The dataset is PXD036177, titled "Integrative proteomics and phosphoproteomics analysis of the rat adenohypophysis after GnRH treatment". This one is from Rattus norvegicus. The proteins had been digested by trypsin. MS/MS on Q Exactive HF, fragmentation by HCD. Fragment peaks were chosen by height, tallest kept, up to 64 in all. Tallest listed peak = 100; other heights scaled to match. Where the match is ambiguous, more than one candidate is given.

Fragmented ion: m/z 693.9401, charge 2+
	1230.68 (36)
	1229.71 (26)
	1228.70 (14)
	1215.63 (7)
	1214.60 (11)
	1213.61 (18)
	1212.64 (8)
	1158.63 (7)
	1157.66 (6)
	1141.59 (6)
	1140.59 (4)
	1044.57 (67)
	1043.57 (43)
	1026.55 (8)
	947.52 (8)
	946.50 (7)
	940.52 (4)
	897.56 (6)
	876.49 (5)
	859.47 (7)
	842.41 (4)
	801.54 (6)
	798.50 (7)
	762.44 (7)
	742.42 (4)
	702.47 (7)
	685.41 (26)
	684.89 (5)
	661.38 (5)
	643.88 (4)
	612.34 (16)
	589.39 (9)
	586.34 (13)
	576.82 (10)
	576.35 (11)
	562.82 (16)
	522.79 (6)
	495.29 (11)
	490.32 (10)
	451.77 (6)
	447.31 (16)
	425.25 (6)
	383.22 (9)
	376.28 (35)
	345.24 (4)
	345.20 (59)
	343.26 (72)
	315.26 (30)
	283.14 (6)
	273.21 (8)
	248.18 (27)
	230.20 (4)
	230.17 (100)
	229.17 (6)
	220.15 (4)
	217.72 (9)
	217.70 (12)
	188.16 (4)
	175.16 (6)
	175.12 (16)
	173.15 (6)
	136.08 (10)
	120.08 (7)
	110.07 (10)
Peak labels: 376.28 [y1]; 490.32 [y2]; 589.39 [y3]; 702.47 [y4]; 801.54 [y5]; 343.26 [b1]; 586.34 [b3]; 685.41 [b4]; 798.50 [b5]; 897.56 [b6]; 315.26 [a1]; 230.17 [tag ion]
Peptide matches:
* (tmt)-LNEVIVNK(tmt) 99%
Mods: a TMT 6/10/11-plex tag on the N-terminus and a TMT 6/10/11-plex tag on K8
Formula: C57[13C]8H113N13[15N]2O17
Calculated mass: 1385.8648 Da
Precursor mass error: +0.6 ppm
Measured neutral mass: 1385.866 Da
Residues whose order the peaks leave open: N2-E3
Apparently also in the isolation window: (tmt)-LPANWEAK(tmt), charge 2, m/z 693.91; its peaks: 447.31 [y2]; 576.35 [y3]; 762.44 [y4]; 947.52 [y6]; 1044.57 [y7]